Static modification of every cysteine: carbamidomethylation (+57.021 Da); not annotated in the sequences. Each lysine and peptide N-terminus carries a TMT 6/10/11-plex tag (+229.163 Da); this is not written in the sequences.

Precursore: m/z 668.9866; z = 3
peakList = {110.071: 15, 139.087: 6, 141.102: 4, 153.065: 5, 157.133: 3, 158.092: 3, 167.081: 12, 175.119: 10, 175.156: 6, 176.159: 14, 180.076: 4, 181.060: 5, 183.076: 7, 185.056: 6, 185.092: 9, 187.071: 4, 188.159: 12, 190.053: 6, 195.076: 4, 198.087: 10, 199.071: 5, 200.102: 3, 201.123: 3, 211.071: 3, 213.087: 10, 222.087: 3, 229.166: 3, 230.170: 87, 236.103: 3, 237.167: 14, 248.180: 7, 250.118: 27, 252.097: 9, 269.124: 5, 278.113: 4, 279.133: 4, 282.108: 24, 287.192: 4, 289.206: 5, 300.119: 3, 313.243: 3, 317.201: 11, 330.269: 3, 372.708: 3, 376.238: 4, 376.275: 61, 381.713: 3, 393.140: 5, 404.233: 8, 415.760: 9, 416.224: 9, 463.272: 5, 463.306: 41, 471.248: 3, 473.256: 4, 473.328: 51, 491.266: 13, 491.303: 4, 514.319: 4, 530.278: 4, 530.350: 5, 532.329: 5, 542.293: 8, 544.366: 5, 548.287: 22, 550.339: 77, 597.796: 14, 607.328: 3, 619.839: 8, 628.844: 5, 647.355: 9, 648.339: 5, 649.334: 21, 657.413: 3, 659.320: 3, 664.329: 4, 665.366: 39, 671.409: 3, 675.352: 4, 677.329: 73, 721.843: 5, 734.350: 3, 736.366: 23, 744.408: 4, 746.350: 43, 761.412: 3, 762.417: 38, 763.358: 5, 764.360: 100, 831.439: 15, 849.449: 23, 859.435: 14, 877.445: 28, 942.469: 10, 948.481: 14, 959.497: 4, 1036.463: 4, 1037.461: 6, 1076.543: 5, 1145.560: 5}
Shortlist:
* SSSGESLAQS[+79.9663]PDSSK, 0.99
Modified residues: phosphorylation on S10 | Chemical formula: C73[13C]8H136N19[15N]2O35P | Mass error: -3.7 ppm | Share of listed intensity explained: 69% | Bonds covered: 14 of 14 | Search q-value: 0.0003 | Protein match: Serine-rich coiled-coil domain-containing protein 2 (CCSER2, Q9H7U1) | Precursor neutral mass: 2003.938 Da | Residues whose order the peaks leave open: none
What each peak is: b6+ at 764.360, whole tag at 230.170, y3+ at 550.339, b5+ at 677.329, y1+ at 376.275, b6-H2O+ at 746.350, y2+ at 463.306, y4+ at 665.366, y5+ at 762.417, b7+ at 877.445, int PDS-H2O at 282.108, a6+ at 736.366, a7+ at 849.449, b4+ at 548.287, a5+ at 649.334, y6-H3PO4+ at 831.439, b8+ at 948.481, b7-H2O+ at 859.435, b3+ at 491.266, b1+ at 317.201, int PD at 213.087, y6-H3PO4++ at 416.224, int PD-CO at 185.092, y4-H2O+ at 647.355, b2+ at 404.233, y3-H2O+ at 532.329, b10-H3PO4+ at 1145.560, a1+ at 289.206, y4-NH3+ at 648.339, b9+ at 1076.543, a3+ at 463.272, y5-H2O+ at 744.408, int GE at 187.071, b3-H2O+ at 473.256, a2+ at 376.238, y7-H3PO4+ at 959.497, b4-H2O+ at 530.278, b5-H2O+ at 659.320, int PDS at 300.119, int AQ at 200.102, y5-H2O++ at 372.708, y5++ at 381.713, int SL at 201.123

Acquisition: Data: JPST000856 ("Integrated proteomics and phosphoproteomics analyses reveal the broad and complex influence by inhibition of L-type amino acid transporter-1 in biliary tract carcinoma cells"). The sample was sourced from Homo sapiens. Proteins were cut into peptides with trypsin. The mass spectrometer used for acquisition was Q Exactive.